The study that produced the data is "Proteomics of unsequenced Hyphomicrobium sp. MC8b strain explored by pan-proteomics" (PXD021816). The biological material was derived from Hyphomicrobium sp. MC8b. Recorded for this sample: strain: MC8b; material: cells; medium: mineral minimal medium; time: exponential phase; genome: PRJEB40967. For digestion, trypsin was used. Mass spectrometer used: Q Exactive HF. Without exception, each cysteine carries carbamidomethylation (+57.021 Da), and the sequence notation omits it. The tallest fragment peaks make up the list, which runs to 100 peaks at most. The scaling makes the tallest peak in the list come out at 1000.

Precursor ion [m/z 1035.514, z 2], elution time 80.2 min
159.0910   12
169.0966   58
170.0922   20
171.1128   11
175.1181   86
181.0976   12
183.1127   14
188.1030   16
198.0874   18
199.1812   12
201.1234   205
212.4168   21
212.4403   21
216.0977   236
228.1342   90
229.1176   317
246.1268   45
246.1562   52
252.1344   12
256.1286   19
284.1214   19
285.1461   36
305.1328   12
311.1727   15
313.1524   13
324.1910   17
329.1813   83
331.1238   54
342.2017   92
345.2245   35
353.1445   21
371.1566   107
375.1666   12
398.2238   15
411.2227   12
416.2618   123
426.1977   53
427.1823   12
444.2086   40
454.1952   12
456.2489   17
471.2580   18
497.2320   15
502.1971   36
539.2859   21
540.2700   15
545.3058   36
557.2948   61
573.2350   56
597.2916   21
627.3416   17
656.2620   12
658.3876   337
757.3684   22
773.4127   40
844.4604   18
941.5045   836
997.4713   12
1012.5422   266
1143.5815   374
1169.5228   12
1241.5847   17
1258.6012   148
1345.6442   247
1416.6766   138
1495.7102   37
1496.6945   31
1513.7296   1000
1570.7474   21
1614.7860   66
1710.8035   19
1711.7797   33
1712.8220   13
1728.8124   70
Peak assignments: nothing assigned
Best match: no peptide assigned